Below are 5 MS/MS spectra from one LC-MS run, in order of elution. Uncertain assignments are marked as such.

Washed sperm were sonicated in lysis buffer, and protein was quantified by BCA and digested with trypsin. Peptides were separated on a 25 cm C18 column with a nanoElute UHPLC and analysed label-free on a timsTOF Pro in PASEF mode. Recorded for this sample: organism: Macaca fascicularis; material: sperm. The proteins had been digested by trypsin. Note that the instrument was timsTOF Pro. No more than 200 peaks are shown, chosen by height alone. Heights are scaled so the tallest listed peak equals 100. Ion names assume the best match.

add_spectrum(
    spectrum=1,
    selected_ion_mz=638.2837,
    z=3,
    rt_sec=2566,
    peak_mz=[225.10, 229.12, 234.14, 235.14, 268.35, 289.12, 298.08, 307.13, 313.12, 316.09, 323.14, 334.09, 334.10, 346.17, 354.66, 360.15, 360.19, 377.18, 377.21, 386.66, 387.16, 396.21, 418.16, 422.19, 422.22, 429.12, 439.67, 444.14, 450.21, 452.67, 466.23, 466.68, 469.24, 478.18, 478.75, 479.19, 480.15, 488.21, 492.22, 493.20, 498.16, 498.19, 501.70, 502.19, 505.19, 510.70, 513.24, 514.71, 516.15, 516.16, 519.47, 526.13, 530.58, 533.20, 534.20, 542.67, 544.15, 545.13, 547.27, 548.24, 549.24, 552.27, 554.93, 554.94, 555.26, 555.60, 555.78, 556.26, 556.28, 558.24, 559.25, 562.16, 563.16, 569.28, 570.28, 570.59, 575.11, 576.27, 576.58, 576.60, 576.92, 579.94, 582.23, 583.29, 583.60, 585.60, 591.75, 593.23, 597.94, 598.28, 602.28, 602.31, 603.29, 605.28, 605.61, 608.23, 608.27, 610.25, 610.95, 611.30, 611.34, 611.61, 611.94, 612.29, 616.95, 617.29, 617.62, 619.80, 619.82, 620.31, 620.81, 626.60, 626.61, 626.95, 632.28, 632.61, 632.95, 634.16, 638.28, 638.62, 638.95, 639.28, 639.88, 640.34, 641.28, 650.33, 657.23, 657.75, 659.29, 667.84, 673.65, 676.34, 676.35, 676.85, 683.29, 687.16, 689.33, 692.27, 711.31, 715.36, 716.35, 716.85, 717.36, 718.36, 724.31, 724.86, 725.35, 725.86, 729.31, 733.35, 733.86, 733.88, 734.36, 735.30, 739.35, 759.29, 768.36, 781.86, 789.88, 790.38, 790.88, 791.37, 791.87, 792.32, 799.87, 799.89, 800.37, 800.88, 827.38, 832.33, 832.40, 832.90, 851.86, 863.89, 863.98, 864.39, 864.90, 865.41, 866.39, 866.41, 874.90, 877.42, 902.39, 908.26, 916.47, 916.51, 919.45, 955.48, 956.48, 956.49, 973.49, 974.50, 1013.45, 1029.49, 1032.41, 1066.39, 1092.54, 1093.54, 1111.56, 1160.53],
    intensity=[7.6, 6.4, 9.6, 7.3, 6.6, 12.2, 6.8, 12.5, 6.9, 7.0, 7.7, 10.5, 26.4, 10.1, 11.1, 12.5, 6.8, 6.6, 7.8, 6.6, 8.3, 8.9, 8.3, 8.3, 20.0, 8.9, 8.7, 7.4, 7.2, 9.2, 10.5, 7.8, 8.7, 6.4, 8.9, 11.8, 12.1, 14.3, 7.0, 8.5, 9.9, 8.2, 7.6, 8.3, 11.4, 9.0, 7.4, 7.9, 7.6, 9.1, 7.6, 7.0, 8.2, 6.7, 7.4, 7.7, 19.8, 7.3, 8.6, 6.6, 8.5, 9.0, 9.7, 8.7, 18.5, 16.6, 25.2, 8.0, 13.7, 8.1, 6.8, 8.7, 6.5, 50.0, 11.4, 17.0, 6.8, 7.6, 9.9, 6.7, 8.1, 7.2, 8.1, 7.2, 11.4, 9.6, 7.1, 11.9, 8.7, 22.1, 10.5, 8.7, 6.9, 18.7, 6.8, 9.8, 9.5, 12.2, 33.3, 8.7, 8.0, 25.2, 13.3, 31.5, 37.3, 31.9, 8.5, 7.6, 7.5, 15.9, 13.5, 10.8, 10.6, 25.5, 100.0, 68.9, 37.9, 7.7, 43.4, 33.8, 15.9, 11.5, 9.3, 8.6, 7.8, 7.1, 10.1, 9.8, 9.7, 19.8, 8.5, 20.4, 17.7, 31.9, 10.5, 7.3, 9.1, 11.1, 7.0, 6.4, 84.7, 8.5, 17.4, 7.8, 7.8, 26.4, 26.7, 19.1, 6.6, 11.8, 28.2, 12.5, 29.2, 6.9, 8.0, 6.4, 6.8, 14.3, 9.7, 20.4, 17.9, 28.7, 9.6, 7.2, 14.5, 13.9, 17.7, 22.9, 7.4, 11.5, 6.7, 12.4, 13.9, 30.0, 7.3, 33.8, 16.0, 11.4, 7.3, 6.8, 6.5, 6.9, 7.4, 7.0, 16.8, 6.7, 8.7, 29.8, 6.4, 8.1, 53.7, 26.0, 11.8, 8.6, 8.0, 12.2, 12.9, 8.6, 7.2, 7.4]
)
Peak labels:
234.14 → y2
422.22 → y4
569.28 → y5
716.35 → y6
916.47 → y8
973.49 → y9
555.78 → y10++
619.80 → y11++
676.35 → y12++
724.86 → y13++
790.38 → y14++
863.89 → y15++
576.27 → y15+++
334.10 → b3
562.16 → b5
552.27 → y5-NH3
955.48 → y9-H2O
1092.54 → y10-H2O
547.27 → y10-NH3++
611.30 → y11-NH3++
667.84 → y12-NH3++
781.86 → y14-NH3++
316.09 → b3-H2O
498.16 → b5-CH4SO
544.15 → b5-H2O
657.23 → b6-H2O
1066.39 → b10-H2O
534.20 → b10-NH3++
616.95 → parent-CH4SO+++
632.28 → parent-H2O+++
638.28 → parent+++
323.14 → QHG internal
556.28 → y10++ isotope
563.16 → b5 isotope
576.60 → y15+++ isotope
632.61 → parent-H2O+++ isotope
632.95 → parent-H2O+++ 2nd isotope
638.62 → parent+++ isotope
638.95 → parent+++ 2nd isotope
639.28 → parent+++ 3rd isotope
717.36 → y6 isotope
718.36 → y6 2nd isotope
790.88 → y14++ isotope
864.39 → y15++ isotope
864.90 → y15++ 2nd isotope
956.49 → y9-H2O isotope
974.50 → y9 isotope
1093.54 → y10-H2O isotope
Peptide: GEM[+15.9949]MD[-18.0106]LQHGSLFFSTSK
P(correct): 85%
Not ruled out: none
Formula: C83H125N21O27S2

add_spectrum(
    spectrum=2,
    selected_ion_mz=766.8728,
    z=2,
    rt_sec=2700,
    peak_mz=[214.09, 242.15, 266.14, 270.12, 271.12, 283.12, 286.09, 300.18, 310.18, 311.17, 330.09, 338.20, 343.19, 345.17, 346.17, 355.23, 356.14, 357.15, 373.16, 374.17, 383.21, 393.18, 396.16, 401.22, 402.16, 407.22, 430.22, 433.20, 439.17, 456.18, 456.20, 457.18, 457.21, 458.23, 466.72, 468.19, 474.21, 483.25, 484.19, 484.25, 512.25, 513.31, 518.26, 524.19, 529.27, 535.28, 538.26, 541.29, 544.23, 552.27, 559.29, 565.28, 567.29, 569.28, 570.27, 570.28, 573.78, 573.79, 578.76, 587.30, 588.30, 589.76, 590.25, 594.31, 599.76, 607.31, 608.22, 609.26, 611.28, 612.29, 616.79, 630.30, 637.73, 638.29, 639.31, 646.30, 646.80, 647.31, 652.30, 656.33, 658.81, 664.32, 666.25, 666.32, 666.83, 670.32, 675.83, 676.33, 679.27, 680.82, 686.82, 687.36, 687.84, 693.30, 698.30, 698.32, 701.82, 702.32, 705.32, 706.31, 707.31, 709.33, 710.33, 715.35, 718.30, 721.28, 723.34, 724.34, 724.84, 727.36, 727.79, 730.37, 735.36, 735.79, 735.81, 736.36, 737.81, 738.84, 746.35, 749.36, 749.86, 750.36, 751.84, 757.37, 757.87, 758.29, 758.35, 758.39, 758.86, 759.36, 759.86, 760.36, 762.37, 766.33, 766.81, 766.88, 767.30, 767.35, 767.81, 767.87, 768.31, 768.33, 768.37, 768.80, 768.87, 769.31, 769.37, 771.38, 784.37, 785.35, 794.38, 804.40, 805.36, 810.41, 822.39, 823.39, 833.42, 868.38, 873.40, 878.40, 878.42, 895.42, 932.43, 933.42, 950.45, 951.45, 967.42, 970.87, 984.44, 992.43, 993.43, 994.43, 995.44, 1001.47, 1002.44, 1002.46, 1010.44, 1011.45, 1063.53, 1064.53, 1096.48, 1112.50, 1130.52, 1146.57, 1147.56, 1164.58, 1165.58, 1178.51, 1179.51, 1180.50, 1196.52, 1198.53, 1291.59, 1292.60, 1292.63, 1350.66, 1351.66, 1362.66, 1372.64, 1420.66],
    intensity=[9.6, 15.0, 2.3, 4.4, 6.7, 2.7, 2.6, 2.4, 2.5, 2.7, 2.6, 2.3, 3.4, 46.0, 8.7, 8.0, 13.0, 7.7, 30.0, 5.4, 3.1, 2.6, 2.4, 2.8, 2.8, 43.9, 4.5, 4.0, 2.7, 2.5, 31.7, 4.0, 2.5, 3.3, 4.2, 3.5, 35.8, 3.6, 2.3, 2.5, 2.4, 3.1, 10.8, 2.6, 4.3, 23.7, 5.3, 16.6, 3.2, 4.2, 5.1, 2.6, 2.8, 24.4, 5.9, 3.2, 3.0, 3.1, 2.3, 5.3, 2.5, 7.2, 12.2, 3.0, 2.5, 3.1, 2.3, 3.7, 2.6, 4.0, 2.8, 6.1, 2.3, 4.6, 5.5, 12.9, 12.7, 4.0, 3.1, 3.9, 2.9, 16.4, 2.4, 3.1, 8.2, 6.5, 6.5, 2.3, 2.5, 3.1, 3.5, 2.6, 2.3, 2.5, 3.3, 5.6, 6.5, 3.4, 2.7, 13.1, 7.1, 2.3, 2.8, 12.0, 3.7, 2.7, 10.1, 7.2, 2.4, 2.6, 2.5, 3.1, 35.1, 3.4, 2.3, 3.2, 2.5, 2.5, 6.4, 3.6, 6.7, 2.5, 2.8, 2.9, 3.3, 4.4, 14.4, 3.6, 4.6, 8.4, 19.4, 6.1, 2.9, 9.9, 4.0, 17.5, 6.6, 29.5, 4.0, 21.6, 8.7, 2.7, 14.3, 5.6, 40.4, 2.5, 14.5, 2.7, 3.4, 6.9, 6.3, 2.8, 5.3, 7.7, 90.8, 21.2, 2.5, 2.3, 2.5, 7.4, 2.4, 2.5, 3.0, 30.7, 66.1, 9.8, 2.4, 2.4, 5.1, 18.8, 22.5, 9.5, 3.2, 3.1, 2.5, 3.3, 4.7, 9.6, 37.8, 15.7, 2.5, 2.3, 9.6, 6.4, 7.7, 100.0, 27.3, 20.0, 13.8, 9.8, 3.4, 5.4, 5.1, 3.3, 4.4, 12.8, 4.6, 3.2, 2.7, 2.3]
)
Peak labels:
538.26 → y4
666.32 → y5
723.34 → y6
794.38 → y7
992.43 → y9
1178.51 → y10
589.76 → y10++
1291.59 → y11
646.30 → y11++
710.33 → y12++
242.15 → b2
355.23 → b3
656.33 → b5
810.41 → b7
705.32 → y6-H2O
706.31 → y6-NH3
701.82 → y12-NH3++
338.20 → b3-NH3
639.31 → b5-NH3
757.87 → parent-H2O++
758.35 → parent-NH3++
766.88 → parent++
646.80 → y11++ isotope
702.32 → y12-NH3++ isotope
724.34 → y6 isotope
758.86 → parent-NH3++ isotope
759.36 → parent-NH3++ 2nd isotope
993.43 → y9 isotope
1179.51 → y10 isotope
1292.60 → y11 isotope
Peptide: LQIWDT[-18.0106]AGQESFR
P(correct): 35%
Not ruled out: none

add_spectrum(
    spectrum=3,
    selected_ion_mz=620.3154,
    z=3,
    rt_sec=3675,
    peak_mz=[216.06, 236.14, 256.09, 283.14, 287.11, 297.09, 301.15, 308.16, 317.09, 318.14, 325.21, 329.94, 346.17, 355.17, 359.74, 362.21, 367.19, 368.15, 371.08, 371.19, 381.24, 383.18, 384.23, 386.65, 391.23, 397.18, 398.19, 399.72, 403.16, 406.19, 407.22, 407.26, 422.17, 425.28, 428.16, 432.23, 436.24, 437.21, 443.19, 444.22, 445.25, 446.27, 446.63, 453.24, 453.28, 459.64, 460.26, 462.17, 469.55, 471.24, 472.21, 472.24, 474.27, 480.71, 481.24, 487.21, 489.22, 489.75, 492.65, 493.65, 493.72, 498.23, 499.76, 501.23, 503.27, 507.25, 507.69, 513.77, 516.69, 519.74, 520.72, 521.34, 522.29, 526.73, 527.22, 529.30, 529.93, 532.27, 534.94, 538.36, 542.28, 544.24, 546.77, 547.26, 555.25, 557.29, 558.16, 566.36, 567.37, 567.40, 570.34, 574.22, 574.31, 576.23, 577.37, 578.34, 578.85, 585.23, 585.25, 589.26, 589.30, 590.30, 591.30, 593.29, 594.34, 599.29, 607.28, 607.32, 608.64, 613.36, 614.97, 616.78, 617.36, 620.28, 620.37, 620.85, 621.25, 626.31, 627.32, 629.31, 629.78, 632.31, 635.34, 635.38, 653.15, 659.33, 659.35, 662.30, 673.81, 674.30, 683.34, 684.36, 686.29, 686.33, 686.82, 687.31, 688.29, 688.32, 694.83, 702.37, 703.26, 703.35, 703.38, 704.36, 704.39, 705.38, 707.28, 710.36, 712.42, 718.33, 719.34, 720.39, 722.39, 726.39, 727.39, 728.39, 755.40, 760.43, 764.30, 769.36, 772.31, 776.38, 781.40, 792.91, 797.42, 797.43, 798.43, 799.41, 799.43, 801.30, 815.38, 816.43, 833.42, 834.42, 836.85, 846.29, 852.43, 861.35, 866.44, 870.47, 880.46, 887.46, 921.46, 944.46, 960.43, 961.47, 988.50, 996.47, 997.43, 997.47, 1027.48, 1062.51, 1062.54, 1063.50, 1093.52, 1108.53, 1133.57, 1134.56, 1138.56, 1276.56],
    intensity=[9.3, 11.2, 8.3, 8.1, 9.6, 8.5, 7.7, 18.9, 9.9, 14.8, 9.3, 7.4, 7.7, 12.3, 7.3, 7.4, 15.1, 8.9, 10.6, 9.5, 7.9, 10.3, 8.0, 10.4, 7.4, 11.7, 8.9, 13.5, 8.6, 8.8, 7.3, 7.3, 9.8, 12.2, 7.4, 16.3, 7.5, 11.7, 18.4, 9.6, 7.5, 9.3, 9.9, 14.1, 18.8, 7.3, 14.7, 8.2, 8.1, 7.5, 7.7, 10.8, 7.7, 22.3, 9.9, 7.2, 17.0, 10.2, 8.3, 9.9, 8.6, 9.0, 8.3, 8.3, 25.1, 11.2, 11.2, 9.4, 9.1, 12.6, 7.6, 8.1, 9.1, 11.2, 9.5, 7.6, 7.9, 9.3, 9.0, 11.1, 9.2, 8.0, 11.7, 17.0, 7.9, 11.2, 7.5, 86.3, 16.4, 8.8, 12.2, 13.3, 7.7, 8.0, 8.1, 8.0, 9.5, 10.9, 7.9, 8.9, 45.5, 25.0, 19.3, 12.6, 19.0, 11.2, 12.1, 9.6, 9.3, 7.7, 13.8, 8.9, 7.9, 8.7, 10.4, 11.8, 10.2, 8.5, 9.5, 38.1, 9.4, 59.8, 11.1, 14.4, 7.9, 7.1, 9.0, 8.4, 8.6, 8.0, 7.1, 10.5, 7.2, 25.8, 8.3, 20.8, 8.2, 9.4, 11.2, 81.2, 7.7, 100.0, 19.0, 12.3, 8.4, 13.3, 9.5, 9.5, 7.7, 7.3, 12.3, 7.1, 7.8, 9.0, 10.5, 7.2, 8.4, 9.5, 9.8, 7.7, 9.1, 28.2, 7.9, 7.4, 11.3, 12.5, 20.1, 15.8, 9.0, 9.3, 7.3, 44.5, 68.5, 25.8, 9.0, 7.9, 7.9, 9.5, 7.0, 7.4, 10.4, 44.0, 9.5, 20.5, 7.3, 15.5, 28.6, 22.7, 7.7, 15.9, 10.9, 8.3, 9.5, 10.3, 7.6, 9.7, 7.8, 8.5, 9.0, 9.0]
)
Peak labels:
391.23 → y3
460.26 → y4
589.30 → y5
702.37 → y6
833.42 → y7
961.47 → y8
481.24 → y8++
1062.54 → y9
1133.57 → y10
534.94 → y14+++
453.28 → b5
566.36 → b6
726.39 → b7
797.43 → b8
513.77 → b10++
684.36 → y6-H2O
944.46 → y8-NH3
472.24 → y8-H2O++
1276.56 → y11-NH3
694.83 → y12-H2O++
792.91 → y14-H2O++
436.24 → b5-NH3
880.46 → b9-H2O
627.32 → b12-NH3++
538.36 → a6
283.14 → ATQ-H2O internal
301.15 → ATQ internal
443.19 → MLES[-18.0106] internal
444.22 → VIC[+57.0215]A internal
590.30 → y5 isotope
591.30 → y5 2nd isotope
703.38 → y6 isotope
704.39 → y6 2nd isotope
834.42 → y7 isotope
Peptide: AGKPVIC[+57.0215]ATQMLES[-18.0106]MIK
P(correct): 80%
Not ruled out: AGKPVIC[+57.0215]ATQMLE[-18.0106]SMIK [5%]
These differ only in where the modification sits.

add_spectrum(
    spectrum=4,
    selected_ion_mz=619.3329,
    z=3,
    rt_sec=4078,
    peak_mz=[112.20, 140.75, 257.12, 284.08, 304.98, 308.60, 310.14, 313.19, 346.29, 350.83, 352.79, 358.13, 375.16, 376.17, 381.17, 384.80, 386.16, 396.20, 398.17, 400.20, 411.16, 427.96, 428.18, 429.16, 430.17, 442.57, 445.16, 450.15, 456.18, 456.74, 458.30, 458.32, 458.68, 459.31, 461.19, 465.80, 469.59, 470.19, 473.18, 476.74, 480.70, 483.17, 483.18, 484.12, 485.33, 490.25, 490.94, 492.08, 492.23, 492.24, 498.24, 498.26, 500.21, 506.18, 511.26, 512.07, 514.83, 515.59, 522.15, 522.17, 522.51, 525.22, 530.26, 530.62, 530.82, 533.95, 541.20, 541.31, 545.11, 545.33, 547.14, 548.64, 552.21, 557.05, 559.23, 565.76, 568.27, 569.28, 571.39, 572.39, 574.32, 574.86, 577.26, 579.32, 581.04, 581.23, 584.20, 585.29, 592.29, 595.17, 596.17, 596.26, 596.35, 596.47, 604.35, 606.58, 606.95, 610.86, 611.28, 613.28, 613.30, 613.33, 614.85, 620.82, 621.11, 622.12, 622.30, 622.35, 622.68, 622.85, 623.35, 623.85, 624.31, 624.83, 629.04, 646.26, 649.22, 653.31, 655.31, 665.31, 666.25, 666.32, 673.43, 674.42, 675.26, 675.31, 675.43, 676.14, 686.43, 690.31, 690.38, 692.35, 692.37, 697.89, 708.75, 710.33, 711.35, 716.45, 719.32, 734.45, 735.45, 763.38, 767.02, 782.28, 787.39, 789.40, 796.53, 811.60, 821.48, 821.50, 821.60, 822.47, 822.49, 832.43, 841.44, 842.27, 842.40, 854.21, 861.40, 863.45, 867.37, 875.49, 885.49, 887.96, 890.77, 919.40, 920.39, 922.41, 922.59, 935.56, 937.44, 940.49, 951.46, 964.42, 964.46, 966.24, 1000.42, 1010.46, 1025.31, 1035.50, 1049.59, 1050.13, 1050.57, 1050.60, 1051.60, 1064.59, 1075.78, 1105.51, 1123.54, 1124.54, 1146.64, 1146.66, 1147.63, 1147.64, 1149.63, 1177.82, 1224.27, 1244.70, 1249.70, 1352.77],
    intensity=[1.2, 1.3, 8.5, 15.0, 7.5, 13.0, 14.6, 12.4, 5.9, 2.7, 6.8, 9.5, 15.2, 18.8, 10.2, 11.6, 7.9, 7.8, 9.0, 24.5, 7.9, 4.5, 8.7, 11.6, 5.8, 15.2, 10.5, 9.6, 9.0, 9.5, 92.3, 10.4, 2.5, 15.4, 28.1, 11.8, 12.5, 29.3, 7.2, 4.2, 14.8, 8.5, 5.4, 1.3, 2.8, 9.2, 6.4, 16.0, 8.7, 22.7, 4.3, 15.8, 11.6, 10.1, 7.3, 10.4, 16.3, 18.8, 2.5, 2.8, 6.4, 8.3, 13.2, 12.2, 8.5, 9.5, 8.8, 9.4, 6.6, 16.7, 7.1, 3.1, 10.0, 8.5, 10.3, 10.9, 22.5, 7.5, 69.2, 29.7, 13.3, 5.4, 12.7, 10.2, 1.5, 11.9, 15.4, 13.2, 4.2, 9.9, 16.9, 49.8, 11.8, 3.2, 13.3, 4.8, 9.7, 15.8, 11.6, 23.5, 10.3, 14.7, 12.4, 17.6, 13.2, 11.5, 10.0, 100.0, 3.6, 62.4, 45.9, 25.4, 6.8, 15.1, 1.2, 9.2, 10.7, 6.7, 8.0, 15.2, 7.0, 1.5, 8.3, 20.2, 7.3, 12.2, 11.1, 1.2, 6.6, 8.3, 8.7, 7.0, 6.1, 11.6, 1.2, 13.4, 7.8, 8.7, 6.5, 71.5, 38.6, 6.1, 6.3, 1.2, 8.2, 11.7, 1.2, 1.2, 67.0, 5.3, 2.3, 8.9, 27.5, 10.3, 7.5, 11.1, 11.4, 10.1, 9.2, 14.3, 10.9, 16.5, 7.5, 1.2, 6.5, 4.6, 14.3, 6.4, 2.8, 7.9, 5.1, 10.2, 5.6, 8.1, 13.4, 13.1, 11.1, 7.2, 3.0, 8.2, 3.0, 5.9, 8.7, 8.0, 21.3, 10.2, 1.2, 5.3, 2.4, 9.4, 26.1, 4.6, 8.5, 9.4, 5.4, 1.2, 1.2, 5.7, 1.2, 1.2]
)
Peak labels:
458.32 → y4
571.39 → y5
734.45 → y6
821.48 → y7
1049.59 → y9
1146.64 → y10
622.35 → y11++
533.95 → y15+++
257.12 → b3
429.16 → b5
500.21 → b6
613.30 → b7
922.41 → b10
1035.50 → b11
411.16 → b5-H2O
483.18 → b6-NH3
596.26 → b7-NH3
789.40 → b9-H2O
1105.51 → b12-NH3
585.29 → a7
613.33 → parent-H2O+++
310.14 → PPD internal
572.39 → y5 isotope
622.85 → y11++ isotope
623.35 → y11++ 2nd isotope
735.45 → y6 isotope
1147.64 → y10 isotope
Peptide: AANN[+0.9840]GALPPDLSYIVLAR
P(correct): 70%
Not ruled out: AAN[+0.9840]NGALPPDLSYIVLAR [15%]
These differ only in where the modification sits.

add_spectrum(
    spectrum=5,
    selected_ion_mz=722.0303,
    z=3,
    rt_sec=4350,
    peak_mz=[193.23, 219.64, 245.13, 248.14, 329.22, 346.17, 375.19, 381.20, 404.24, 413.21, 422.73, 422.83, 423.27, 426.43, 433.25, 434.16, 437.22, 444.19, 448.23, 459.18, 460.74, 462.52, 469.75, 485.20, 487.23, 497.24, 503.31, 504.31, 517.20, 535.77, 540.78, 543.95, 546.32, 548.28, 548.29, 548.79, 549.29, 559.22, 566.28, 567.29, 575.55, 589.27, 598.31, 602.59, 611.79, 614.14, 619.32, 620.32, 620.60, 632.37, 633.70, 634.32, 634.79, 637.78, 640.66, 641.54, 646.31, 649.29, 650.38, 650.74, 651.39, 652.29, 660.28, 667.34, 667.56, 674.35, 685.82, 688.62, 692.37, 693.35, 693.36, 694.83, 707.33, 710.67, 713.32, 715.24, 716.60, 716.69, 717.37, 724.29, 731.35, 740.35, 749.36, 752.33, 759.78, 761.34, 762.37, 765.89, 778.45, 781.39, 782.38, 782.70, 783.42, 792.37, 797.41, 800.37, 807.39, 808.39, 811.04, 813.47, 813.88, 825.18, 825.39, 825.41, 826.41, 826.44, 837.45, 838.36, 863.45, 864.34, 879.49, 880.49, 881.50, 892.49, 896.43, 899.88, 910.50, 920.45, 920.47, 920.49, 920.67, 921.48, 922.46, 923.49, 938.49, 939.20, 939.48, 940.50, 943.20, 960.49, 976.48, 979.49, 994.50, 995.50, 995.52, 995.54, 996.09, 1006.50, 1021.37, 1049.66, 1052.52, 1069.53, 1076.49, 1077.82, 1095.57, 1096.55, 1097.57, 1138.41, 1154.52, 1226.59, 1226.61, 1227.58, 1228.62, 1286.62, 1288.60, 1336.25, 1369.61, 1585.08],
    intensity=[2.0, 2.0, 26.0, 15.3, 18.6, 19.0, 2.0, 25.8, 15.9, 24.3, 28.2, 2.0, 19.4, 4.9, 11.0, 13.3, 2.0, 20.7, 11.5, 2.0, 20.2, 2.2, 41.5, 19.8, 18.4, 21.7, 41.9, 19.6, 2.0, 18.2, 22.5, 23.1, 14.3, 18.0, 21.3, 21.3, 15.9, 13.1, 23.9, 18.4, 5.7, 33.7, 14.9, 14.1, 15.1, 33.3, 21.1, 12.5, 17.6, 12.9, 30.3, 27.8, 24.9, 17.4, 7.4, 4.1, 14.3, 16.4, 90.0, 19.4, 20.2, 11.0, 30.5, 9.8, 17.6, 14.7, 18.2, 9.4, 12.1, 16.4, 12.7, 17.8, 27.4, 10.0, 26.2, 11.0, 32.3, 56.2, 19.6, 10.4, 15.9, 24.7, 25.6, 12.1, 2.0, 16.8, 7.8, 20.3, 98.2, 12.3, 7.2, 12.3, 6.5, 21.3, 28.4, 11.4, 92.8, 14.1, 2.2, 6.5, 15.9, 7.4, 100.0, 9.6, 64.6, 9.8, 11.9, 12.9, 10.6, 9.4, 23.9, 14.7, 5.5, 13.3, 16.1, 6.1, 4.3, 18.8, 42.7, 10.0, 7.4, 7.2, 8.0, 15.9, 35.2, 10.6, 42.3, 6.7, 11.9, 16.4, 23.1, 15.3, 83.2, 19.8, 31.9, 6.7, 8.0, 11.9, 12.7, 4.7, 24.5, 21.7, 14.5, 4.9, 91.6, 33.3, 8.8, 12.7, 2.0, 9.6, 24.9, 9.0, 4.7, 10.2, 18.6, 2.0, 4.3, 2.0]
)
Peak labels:
404.24 → y4
503.31 → y5
650.38 → y6
778.45 → y7
879.49 → y8
994.50 → y9
1095.57 → y10
548.29 → y10++
1226.61 → y11
667.34 → b6
825.41 → b8
413.21 → b8++
938.49 → b9
469.75 → b9++
1069.53 → b10
632.37 → y6-H2O
548.28 → b5-H2O
707.33 → b7-NH3
807.39 → b8-H2O
920.47 → b9-H2O
460.74 → b9-H2O++
1052.52 → b10-NH3
634.79 → b12-NH3++
1369.61 → b13-NH3
749.36 → b14-NH3++
797.41 → a8
910.50 → a9
504.31 → y5 isotope
548.79 → y10++ isotope
549.29 → y10++ 2nd isotope
808.39 → b8-H2O isotope
880.49 → y8 isotope
881.50 → y8 2nd isotope
921.48 → b9-H2O isotope
Peptide: N[+0.9840]LHSITGTLMTDTQFVSAVK
P(correct): 85%
Not ruled out: none
Formula: C94H154N24O32S